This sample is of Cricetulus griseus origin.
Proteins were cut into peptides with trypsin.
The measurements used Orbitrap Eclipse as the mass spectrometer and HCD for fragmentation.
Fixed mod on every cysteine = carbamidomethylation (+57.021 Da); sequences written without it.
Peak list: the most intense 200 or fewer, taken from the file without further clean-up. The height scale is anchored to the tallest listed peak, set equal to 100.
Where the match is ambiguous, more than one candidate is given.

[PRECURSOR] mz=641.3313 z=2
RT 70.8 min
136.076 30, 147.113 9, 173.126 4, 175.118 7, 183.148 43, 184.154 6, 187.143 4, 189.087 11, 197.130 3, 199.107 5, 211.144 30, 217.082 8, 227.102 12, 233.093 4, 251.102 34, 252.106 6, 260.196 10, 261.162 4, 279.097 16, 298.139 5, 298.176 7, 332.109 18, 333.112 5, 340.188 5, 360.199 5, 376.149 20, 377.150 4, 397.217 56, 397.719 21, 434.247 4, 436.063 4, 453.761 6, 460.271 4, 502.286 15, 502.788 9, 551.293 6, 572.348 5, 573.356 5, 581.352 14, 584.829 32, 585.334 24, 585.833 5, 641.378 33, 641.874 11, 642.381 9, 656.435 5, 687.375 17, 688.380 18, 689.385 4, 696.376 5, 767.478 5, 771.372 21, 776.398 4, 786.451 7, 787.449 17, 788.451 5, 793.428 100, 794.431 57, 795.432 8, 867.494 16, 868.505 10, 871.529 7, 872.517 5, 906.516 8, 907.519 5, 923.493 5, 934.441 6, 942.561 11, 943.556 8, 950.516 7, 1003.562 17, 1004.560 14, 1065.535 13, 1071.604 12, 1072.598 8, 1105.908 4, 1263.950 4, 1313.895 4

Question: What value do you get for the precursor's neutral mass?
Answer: Neutral mass = 2 × (m/z − 1.00728) = 1280.648 Da.

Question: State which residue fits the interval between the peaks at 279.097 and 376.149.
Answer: Subtraction gives 97.052, which matches the residue mass of proline (P) (97.053).

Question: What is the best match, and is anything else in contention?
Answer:
- DYPLPDVAHVR: secure

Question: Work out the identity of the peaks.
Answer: 136.08: imm(Y), 175.12: y(1), 251.10: a(2), 252.11: a(2) isotope, 279.10: b(2), 376.15: b(3), 377.15: b(3) isotope, 397.22: y(7)++, 397.72: y(7)++ isotope, 453.76: y(8)++, 502.29: y(9)++, 502.79: y(9)++ isotope, 581.35: y(5), 696.38: y(6), 776.40: y(7)-NH3, 793.43: y(7), 794.43: y(7) isotope, 795.43: y(7) 2nd isotope, 906.52: y(8), 907.52: y(8) isotope, 1003.56: y(9), 1004.56: y(9) isotope
Further peaks fit a co-eluting peptide: LPEASQSPLVLK/2 at m/z 641.37, with 147.11: y(1), 211.14: b(2), 260.20: y(2), 340.19: b(3), 656.44: y(6), 942.56: y(9), 1071.60: y(10)